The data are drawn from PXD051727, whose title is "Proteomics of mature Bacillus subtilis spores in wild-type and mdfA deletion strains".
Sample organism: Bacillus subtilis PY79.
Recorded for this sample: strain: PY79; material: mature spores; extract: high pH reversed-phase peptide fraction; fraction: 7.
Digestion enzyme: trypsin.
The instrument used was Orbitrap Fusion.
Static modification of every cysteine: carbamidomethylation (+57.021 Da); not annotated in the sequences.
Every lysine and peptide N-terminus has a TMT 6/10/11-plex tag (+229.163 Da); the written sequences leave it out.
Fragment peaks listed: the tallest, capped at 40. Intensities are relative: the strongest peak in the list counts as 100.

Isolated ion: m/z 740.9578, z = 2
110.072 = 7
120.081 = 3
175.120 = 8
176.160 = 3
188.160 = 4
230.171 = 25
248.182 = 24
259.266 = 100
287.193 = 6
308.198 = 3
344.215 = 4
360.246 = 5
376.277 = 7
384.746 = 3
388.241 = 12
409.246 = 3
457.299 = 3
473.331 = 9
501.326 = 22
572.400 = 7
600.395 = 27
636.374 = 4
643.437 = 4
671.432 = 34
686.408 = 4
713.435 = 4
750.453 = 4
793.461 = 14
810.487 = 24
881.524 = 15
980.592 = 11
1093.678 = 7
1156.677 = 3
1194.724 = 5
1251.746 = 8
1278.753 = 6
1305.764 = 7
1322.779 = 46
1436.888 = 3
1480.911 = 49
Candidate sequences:
1) GTLVAPPLTNLR, probability 99%
Modifications: only the fixed ones
Formula: C64[13C]4H118N17[15N]O18
Mass error: +2.3 ppm
Explained intensity: 55%
Bond coverage: 7 of 11
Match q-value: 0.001
Precursor neutral mass: 1479.901 Da
Residues the ladder does not order: P7-L11
Ions assigned: y1 (175.120), y6 (713.435), y7 (810.487), y8 (881.524), y9 (980.592), y10 (1093.678), y11 (1194.724), b1 (287.193), b2 (388.241), b3 (501.326), b4 (600.395), b5 (671.432), y7-NH3 (793.461), a2 (360.246), a3 (473.331), a4 (572.400), a5 (643.437), precursor (1480.911), internal PPL (308.198), internal PPLT (409.246), internal PPLTNL (636.374), whole tag (230.171)